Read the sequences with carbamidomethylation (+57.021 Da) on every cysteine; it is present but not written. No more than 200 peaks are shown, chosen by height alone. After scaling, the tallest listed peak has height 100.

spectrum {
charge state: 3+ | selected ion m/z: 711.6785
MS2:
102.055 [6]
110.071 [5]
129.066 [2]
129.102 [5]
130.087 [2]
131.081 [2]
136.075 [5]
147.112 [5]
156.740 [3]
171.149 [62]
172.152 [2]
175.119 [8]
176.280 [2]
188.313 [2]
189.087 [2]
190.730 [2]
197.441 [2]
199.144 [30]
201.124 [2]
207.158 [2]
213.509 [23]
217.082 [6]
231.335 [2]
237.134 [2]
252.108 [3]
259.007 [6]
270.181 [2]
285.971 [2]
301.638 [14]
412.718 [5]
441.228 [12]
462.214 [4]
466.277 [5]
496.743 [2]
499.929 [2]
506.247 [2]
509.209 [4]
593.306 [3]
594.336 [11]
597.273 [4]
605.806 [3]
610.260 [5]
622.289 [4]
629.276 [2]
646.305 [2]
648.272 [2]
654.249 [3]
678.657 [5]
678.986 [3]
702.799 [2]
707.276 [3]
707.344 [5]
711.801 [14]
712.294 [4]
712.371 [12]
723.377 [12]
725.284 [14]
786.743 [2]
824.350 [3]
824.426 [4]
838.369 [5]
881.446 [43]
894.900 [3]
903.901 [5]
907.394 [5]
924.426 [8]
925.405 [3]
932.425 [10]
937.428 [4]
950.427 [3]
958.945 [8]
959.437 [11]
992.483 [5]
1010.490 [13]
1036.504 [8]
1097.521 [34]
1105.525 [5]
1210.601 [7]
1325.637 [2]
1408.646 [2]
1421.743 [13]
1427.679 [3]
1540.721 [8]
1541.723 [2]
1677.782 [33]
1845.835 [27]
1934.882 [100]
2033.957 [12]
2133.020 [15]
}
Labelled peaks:
147.112,y1+
466.277,y3+
594.336,y4+
723.377,y5+
824.426,y6+
412.718,y6++
881.446,y7+
441.228,y7++
1010.490,y8+
1097.521,y9+
1210.601,y10+
605.806,y10++
1325.637,y11+
1540.721,y13+
1677.782,y14+
932.425,y16++
1934.882,y17+
2033.957,y18+
678.657,y18+++
199.144,b2+
270.181,b3+
593.306,b6+
707.344,b7+
462.214,b9++
1036.504,b10+
129.102,y1-H2O+
130.087,y1-NH3+
992.483,y8-H2O+
496.743,y8-H2O++
1845.835,y16-H2O+
958.945,y17-H2O++
959.437,y17-NH3++
1105.525,b11-H2O+
646.305,b13-H2O++
907.394,b17-NH3++
171.149,a2+
2133.020,prec+
129.066,AG internal
189.087,TD-CO internal
201.124,IS internal
217.082,TD internal
252.108,HN internal
102.055,immonium E
110.071,immonium H
136.075,immonium Y
172.152,a2+ M+1
678.986,y18+++ M+1
1541.723,y13+ M+1
Interpretation: VVAGEHNTDISEGTEQYRK, very high
PTMs: none | Calculated mass: 2132.0134 Da | Error: +0.1 ppm | Intensity explained: 74% | Bond coverage: 16 of 18 | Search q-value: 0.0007 | Order not fixed by the main ion series: G4-E5, Y17-R18

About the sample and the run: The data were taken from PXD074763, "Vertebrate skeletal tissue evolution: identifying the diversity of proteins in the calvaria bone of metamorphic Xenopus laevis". In terms of species, the sample is from Xenopus laevis. The sample: material: calvaria bone (frontoparietal); time: stage NF60 (metamorphic tadpole). Digest: trypsin. Instrument used: Q Exactive HF-X. These are deconvoluted peaks, so an ion of higher charge, the precursor included, can appear at its 1+ m/z.